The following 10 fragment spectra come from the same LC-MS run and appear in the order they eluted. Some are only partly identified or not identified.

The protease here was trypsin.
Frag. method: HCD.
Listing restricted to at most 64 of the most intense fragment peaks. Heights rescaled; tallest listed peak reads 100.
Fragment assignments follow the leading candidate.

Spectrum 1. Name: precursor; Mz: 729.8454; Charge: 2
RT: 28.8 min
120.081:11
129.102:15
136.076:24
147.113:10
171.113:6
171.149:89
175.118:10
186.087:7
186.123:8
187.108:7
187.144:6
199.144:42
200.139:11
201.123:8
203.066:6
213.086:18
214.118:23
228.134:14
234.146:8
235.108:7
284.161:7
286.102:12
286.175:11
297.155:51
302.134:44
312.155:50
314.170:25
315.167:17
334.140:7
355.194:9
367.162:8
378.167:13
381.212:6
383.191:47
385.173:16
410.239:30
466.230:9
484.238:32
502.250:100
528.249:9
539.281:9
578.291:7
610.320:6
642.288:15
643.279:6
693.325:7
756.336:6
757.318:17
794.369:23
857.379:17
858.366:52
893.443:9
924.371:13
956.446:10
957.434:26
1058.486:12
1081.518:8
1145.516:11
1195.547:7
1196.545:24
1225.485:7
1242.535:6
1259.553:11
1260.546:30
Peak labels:
m/z 147.113: y1
m/z 234.146: y2
m/z 381.212: y3
m/z 528.249: y4
m/z 642.288: y5
m/z 757.318: y6
m/z 858.366: y7
m/z 957.434: y8
m/z 1058.486: y9
m/z 1145.516: y10
m/z 1260.546: y11
m/z 199.144: b2
m/z 314.170: b3
m/z 502.250: b5
m/z 129.102: y1-H2O
m/z 578.291: y5-CH4SO
m/z 693.325: y6-CH4SO
m/z 794.369: y7-CH4SO
m/z 893.443: y8-CH4SO
m/z 1081.518: y10-CH4SO
m/z 1196.545: y11-CH4SO
m/z 1242.535: y11-H2O
m/z 383.191: b4-H2O
m/z 484.238: b5-H2O
m/z 171.149: a2
m/z 286.175: a3
m/z 201.123: int. TV
m/z 203.066: int. DS
m/z 235.108: int. FS
m/z 302.134: int. VDS
m/z 120.081: F immonium
Shortlist:
1) VVDSTVTN(deam)NM(ox)FSK	60%
2) VVDSTVTNN(deam)M(ox)FSK	35%

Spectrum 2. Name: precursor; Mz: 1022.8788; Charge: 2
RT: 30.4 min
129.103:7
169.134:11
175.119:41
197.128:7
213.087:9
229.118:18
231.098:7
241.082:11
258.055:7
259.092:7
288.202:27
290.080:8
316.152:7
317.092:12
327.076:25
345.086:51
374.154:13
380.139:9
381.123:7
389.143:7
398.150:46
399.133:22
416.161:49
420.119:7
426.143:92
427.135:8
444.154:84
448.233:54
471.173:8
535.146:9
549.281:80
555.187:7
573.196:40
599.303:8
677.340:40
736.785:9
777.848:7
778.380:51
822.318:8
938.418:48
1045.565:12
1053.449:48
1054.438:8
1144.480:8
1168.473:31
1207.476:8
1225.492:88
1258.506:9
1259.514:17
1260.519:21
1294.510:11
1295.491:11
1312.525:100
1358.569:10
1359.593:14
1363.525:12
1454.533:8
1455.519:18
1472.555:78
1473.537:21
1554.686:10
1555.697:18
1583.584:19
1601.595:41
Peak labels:
m/z 175.119: y1
m/z 288.202: y2
m/z 448.233: y3
m/z 549.281: y4
m/z 677.340: y5
m/z 778.380: y6
m/z 938.418: y7
m/z 1053.449: y8
m/z 1168.473: y9
m/z 1225.492: y10
m/z 1312.525: y11
m/z 1472.555: y12
m/z 736.785: y12++
m/z 1601.595: y13
m/z 258.055: b2
m/z 345.086: b3
m/z 444.154: b4
m/z 573.196: b5
m/z 1207.476: y10-H2O
m/z 1294.510: y11-H2O
m/z 1295.491: y11-NH3
m/z 1454.533: y12-H2O
m/z 1455.519: y12-NH3
m/z 1583.584: y13-H2O
m/z 327.076: b3-H2O
m/z 426.143: b4-H2O
m/z 555.187: b5-H2O
m/z 317.092: a3
m/z 416.161: a4
m/z 229.118: int. VE
m/z 290.080: int. EC(cam)
m/z 316.152: int. SVE
m/z 420.119: int. C(cam)SGD
Shortlist:
1) C(cam)N(-nh3)SVEC(cam)SGDDC(cam)TQTC(cam)LR	75%

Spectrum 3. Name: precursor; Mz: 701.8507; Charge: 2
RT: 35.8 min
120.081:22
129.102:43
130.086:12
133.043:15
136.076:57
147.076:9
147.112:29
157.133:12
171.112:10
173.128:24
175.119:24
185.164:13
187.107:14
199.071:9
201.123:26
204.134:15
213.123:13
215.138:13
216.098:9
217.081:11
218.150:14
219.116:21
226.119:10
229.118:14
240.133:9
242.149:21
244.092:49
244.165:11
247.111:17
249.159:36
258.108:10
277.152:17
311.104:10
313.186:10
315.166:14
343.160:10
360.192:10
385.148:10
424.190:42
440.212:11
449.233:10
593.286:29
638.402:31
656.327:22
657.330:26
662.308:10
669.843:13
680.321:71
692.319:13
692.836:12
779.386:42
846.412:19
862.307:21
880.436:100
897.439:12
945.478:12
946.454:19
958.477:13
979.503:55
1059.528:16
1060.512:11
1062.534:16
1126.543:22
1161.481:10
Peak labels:
m/z 147.112: y1
m/z 449.233: y5
m/z 593.286: y7
m/z 680.321: y8
m/z 779.386: y9
m/z 880.436: y10
m/z 979.503: y11
m/z 1126.543: y12
m/z 277.152: b2
m/z 424.190: b3
m/z 129.102: y1-H2O
m/z 130.086: y1-NH3
m/z 662.308: y8-H2O
m/z 1062.534: y12-CH4SO
m/z 360.192: b3-CH4SO
m/z 249.159: a2
m/z 669.843: prec-CH4SO++
m/z 692.836: prec-H2O++
m/z 173.128: int. VT-CO
m/z 187.107: int. VS
m/z 201.123: int. VT
m/z 216.098: int. GGT
m/z 219.116: int. M(ox)V-CO
m/z 247.111: int. M(ox)V
m/z 311.104: int. YM(ox)
m/z 136.076: Y immonium
Shortlist:
1) LYM(ox)VTVSGSGGTSK	75%

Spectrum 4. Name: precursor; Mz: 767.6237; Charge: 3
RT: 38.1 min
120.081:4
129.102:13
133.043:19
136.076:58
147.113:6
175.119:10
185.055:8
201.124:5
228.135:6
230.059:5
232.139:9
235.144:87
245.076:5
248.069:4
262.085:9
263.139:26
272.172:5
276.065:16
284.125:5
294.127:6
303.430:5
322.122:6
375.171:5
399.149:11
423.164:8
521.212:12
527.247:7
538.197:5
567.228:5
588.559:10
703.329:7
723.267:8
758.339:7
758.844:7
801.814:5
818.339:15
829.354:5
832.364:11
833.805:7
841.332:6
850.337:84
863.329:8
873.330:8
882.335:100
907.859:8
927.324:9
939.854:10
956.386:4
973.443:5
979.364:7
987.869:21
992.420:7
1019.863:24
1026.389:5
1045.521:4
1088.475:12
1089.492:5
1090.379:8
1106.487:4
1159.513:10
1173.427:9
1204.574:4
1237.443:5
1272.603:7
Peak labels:
m/z 175.119: y1
m/z 232.139: y2
m/z 521.212: y4
m/z 1237.443: y10
m/z 833.805: y14++
m/z 882.335: y15++
m/z 939.854: y16++
m/z 1019.863: y17++
m/z 263.139: b2
m/z 423.164: b3
m/z 538.197: b4
m/z 873.330: y15-H2O++
m/z 235.144: a2
m/z 245.076: int. ED
m/z 248.069: int. C(cam)D-CO
m/z 276.065: int. C(cam)D
m/z 284.125: int. PGE
m/z 375.171: int. DKM
m/z 399.149: int. DPGE
m/z 527.247: int. PGEDK
m/z 133.043: C(cam) immonium
m/z 136.076: Y immonium
Shortlist:
1) YVC(cam)DPGEDKMYGMPDC(cam)EGR + a sodium ion in place of a proton (+21.982 Da) (site open)	40%

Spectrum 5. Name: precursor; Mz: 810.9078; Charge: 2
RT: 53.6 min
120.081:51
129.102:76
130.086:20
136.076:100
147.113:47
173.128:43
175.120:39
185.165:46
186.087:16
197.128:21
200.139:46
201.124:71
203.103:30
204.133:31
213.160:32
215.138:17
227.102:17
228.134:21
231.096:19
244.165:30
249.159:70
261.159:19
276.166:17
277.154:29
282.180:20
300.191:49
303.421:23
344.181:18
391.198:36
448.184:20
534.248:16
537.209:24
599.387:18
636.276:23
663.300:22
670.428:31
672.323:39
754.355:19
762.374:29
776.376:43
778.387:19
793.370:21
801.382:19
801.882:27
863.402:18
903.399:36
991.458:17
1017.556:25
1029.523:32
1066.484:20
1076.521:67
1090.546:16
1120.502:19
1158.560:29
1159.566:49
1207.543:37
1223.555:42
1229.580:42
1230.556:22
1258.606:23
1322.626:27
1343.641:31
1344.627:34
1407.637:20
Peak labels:
m/z 147.113: y1
m/z 204.133: y2
m/z 599.387: y6
m/z 670.428: y7
m/z 1029.523: y10
m/z 1158.560: y11
m/z 1343.641: y13
m/z 672.323: y13++
m/z 277.154: b2
m/z 391.198: b3
m/z 129.102: y1-H2O
m/z 130.086: y1-NH3
m/z 249.159: a2
m/z 801.382: prec-H2O++
m/z 801.882: prec-NH3++
m/z 136.076: Y immonium
m/z 1159.566: y11 M+1
Shortlist:
1) LYNAEDEDAGPLKGK as its M+1 isotope	99%
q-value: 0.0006
Order not fixed by the main ion series: L1-Y2, D6-D8, G10-K13

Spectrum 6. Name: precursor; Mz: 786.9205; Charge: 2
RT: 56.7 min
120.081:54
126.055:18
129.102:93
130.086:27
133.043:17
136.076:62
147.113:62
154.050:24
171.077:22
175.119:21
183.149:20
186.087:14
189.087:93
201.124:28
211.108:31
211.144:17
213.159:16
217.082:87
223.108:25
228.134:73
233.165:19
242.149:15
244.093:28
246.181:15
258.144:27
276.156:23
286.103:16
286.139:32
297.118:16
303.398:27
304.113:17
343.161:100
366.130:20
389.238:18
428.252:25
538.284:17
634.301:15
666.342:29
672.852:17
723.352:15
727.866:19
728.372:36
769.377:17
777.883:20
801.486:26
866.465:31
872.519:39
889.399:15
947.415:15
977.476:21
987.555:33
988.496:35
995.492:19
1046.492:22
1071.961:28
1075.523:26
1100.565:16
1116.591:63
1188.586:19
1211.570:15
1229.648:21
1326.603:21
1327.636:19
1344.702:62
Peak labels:
m/z 147.113: y1
m/z 276.156: y2
m/z 389.238: y3
m/z 801.486: y7
m/z 872.519: y8
m/z 987.555: y9
m/z 1116.591: y10
m/z 1344.702: y12
m/z 672.852: y12++
m/z 228.134: b2
m/z 343.161: b3
m/z 129.102: y1-H2O
m/z 130.086: y1-NH3
m/z 258.144: y2-H2O
m/z 428.252: y8-NH3++
m/z 728.372: y13-NH3++
m/z 211.108: b2-NH3
m/z 244.093: int. DAG
Shortlist:
1) VQDIEDAGNKLIEK as its M+1 isotope	99%
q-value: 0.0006
Order not fixed by the main ion series: V1-Q2, G8-L11

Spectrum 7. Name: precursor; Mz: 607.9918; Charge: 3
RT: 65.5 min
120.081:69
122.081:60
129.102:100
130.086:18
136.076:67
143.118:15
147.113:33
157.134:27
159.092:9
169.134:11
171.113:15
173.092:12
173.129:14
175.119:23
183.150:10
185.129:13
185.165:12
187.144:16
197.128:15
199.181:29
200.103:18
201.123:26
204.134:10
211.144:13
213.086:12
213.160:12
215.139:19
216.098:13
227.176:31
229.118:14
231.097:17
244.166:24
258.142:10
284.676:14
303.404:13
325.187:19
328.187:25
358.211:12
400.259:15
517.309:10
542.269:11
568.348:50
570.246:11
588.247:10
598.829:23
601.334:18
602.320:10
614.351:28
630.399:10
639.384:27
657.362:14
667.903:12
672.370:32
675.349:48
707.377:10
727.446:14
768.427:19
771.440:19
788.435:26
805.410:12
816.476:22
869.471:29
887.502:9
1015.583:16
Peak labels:
m/z 147.113: y1
m/z 204.134: y2
m/z 400.259: y4
m/z 601.334: y6
m/z 672.370: y7
m/z 771.440: y8
m/z 216.098: b2
m/z 129.102: y1-H2O
m/z 130.086: y1-NH3
m/z 570.246: b6-H2O
m/z 136.076: Y immonium
Shortlist:
1) SQDAVSVISYVASNPVGK as its M+1 isotope	85%
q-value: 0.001
Source protein: glutamyl aminopeptidase (ENPEP, A0A2B4RY61)
Residues: 1143-1160
Taxon: Stylophora pistillata
Order not fixed by the main ion series: S1-Q2, D3-Y10, S13-N14, P15-V16

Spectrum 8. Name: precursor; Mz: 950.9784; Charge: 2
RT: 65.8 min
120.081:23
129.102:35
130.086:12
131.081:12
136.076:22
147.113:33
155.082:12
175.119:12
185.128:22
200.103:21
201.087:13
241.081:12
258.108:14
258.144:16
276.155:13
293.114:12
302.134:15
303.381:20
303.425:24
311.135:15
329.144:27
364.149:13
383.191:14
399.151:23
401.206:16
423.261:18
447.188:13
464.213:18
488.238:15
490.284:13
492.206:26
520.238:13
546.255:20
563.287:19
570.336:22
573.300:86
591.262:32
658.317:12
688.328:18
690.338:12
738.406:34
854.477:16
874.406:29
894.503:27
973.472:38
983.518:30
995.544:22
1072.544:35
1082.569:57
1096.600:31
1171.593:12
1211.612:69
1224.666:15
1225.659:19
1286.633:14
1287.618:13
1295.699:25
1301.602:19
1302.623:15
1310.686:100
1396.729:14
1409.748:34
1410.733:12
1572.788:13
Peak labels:
m/z 175.119: y1
m/z 573.300: y5
m/z 688.328: y6
m/z 874.406: y7
m/z 973.472: y8
m/z 1072.544: y9
m/z 1286.633: y11
m/z 185.128: b2
Shortlist:
1) IAVGSDADVVVWDPEATR as its M+1 isotope	99%
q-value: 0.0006
Order not fixed by the main ion series: I1-A2, V3-A7, D8-V9, P14-T17

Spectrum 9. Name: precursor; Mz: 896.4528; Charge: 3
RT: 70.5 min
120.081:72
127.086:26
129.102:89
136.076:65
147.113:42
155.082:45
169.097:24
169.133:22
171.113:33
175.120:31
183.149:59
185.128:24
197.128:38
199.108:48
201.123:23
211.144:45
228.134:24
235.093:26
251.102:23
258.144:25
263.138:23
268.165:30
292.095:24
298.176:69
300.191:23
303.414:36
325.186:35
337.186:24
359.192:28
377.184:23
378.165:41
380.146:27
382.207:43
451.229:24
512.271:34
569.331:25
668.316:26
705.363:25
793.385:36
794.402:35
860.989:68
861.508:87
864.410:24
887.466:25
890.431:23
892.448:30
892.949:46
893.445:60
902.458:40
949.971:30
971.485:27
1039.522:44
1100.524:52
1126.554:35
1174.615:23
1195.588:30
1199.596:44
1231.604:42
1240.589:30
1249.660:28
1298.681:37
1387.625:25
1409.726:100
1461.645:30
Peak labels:
m/z 147.113: y1
m/z 794.402: y8
m/z 1461.645: y15
m/z 892.949: y18++
m/z 949.971: y19++
m/z 199.108: b2
m/z 298.176: b3
m/z 512.271: b5
m/z 902.458: b8
m/z 129.102: y1-H2O
m/z 377.184: y3-H2O
m/z 378.165: y3-NH3
m/z 171.113: a2
m/z 890.431: prec-NH3+++
m/z 228.134: int. GGI
m/z 325.186: int. LNP
m/z 136.076: Y immonium
m/z 893.445: y18++ M+1
Shortlist:
1) TPVVDYLNPIIADADTGHGGITATM(ox)K as its M+1 isotope	70%
2) TPVVDYLNPIIADADTGHGGLTATM(ox)K as its M+1 isotope	15%

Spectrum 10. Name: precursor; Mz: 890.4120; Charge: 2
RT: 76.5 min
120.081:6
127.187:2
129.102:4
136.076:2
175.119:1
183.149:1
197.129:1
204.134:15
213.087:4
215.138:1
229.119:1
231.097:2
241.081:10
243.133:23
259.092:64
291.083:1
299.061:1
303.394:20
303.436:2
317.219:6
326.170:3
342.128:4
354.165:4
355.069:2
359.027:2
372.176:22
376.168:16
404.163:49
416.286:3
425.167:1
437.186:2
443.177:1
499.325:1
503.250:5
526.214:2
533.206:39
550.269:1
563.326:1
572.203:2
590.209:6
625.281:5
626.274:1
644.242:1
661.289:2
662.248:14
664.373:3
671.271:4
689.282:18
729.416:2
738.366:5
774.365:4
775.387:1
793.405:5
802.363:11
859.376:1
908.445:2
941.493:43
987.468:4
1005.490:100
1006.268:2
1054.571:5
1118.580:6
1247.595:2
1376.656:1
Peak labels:
m/z 204.134: y2
m/z 317.219: y3
m/z 416.286: y4
m/z 563.326: y5
m/z 664.373: y6
m/z 793.405: y7
m/z 908.445: y8
m/z 1005.490: y9
m/z 503.250: y9++
m/z 1118.580: y10
m/z 1247.595: y11
m/z 1376.656: y12
m/z 291.083: b2
m/z 404.163: b3
m/z 533.206: b4
m/z 662.248: b5
m/z 129.102: y1-H2O
m/z 499.325: y5-CH4SO
m/z 729.416: y7-CH4SO
m/z 775.387: y7-H2O
m/z 941.493: y9-CH4SO
m/z 987.468: y9-H2O
m/z 1054.571: y10-CH4SO
m/z 644.242: b5-H2O
m/z 376.168: a3
m/z 213.087: int. PD
m/z 215.138: int. IE-CO
m/z 231.097: int. ET
m/z 241.081: int. EE-H2O
m/z 243.133: int. IE
m/z 259.092: int. EE
m/z 326.170: int. IPD
m/z 342.128: int. PDE
m/z 354.165: int. IEE-H2O
m/z 372.176: int. IEE
m/z 443.177: int. PDET
m/z 590.209: int. PDETM(ox)
m/z 689.282: int. PDETM(ox)V
m/z 120.081: F immonium
Shortlist:
1) C(pyrocam)FIEEIPDETM(ox)VIGK	75%